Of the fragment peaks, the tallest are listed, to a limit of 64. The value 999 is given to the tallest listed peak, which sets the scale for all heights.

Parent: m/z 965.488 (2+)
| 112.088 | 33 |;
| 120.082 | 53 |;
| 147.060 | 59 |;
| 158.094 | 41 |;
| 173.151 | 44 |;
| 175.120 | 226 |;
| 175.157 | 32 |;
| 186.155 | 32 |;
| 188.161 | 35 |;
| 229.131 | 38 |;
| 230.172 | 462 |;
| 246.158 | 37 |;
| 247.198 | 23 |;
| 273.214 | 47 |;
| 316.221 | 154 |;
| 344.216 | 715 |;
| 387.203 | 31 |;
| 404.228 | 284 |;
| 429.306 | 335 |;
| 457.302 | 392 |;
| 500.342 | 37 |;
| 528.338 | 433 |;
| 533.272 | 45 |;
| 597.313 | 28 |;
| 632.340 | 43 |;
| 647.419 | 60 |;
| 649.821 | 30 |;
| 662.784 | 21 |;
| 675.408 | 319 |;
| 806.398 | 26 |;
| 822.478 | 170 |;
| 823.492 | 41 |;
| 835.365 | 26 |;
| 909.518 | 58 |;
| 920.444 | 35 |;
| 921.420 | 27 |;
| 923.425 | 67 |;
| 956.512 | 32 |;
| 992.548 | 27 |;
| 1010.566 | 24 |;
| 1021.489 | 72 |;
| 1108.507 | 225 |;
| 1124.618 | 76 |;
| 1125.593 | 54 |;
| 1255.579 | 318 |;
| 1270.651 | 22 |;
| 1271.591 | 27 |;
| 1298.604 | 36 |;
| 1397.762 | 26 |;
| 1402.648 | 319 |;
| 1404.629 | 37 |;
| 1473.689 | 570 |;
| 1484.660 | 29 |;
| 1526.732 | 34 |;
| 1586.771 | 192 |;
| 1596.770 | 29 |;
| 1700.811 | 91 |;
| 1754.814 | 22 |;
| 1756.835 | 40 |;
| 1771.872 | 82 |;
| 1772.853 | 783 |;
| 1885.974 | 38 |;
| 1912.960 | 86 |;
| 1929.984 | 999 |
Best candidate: [TMT6plex]-NIAFFSTNC[Propionamide]VEGTAR
Probability: 99%
Other candidates: none in contention
Modified residues: a TMT 6/10/11-plex tag on the N-terminus and propionamide on C9 | Explained intensity: 77% | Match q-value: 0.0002 | Protein: Sodium/potassium-transporting ATPase subunit alpha-1 (Atp1a1, Q8VDN2) | Organism: Mus musculus | Order taken from the database: G12-T13
Assigned peaks:
| 112.088 | 33 | [imm. R-NH3];
| 120.082 | 53 | [imm. F];
| 147.060 | 59 | [?];
| 158.094 | 41 | [y1-NH3];
| 173.151 | 44 | [?];
| 175.120 | 226 | [y1];
| 175.157 | 32 | [?];
| 186.155 | 32 | [?];
| 188.161 | 35 | [?];
| 229.131 | 38 | [y2-NH3];
| 230.172 | 462 | [tag ion];
| 246.158 | 37 | [y2];
| 247.198 | 23 | [?];
| 273.214 | 47 | [?];
| 316.221 | 154 | [a1];
| 344.216 | 715 | [b1];
| 387.203 | 31 | [y4-NH3];
| 404.228 | 284 | [y4];
| 429.306 | 335 | [a2];
| 457.302 | 392 | [b2];
| 500.342 | 37 | [a3];
| 528.338 | 433 | [b3];
| 533.272 | 45 | [y5];
| 597.313 | 28 | [?];
| 632.340 | 43 | [y6];
| 647.419 | 60 | [?];
| 649.821 | 30 | [?];
| 662.784 | 21 | [?];
| 675.408 | 319 | [b4];
| 806.398 | 26 | [y7];
| 822.478 | 170 | [b5];
| 823.492 | 41 | [?];
| 835.365 | 26 | [?];
| 909.518 | 58 | [b6];
| 920.444 | 35 | [y8];
| 921.420 | 27 | [?];
| 923.425 | 67 | [?];
| 956.512 | 32 | [?];
| 992.548 | 27 | [b7-H2O];
| 1010.566 | 24 | [b7];
| 1021.489 | 72 | [y9];
| 1108.507 | 225 | [y10];
| 1124.618 | 76 | [b8];
| 1125.593 | 54 | [?];
| 1255.579 | 318 | [y11];
| 1270.651 | 22 | [?];
| 1271.591 | 27 | [?];
| 1298.604 | 36 | [?];
| 1397.762 | 26 | [?];
| 1402.648 | 319 | [y12];
| 1404.629 | 37 | [?];
| 1473.689 | 570 | [y13];
| 1484.660 | 29 | [?];
| 1526.732 | 34 | [?];
| 1586.771 | 192 | [y14];
| 1596.770 | 29 | [?];
| 1700.811 | 91 | [?];
| 1754.814 | 22 | [?];
| 1756.835 | 40 | [?];
| 1771.872 | 82 | [?];
| 1772.853 | 783 | [?];
| 1885.974 | 38 | [?];
| 1912.960 | 86 | [?];
| 1929.984 | 999 | [p]

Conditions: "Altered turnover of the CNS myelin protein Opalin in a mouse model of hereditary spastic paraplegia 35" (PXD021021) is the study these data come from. Organism(s): Mus musculus. Recorded for this sample: material: brain myelin; mixed conditions: wild type and FA2H knockout at 6, 13 and 17 months. Enzyme: trypsin. For these measurements the instrument was LTQ Orbitrap Velos. The software merged each recognised isotope cluster into one peak at charge 1.